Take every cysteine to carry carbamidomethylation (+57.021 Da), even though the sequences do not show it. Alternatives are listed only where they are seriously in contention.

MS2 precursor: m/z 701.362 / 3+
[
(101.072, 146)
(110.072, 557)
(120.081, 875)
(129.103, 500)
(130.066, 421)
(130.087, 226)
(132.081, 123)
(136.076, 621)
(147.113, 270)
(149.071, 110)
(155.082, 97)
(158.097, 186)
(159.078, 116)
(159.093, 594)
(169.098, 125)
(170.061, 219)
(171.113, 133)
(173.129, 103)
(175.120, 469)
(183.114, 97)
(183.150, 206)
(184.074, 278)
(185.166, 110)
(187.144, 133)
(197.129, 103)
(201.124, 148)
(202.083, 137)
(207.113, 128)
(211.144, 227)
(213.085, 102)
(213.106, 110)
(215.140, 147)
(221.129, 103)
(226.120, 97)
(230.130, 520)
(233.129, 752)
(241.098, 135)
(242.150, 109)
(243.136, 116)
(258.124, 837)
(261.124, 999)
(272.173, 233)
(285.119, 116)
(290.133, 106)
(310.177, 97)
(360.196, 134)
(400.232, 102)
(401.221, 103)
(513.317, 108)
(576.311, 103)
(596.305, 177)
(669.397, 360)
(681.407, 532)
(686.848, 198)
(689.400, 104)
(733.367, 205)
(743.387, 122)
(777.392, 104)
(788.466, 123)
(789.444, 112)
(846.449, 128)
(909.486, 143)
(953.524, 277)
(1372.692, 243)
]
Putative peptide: WALPYVPDSNLLHGQTYK 0.90
Modified residues: none
Monoisotopic mass: 2101.0633 Da
Intensity explained: 35%
Cleavages seen: 7 of 17
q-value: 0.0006
Peak assignments: 101.07 imm. Q | 110.07 imm. H | 129.10 y1-18 | 130.09 y1-17 | 136.08 imm. Y | 147.11 y1 | 159.09 imm. W | 230.13 a2 | 258.12 b2 | 310.18 y2 | 596.31 y5 | 686.85 y12^2+ | 733.37 y6 | 846.45 y7 | 1372.69 y12

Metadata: organism=Neurospora crassa. Sample details: strain: FGSC 2489; genotype: wild type; medium: Vogel's salts, pre-grown on 2% sucrose; treatment: D-xylose; dose: 2 mM; time: 2 minute. Digested with trypsin. Source instrument: Q Exactive.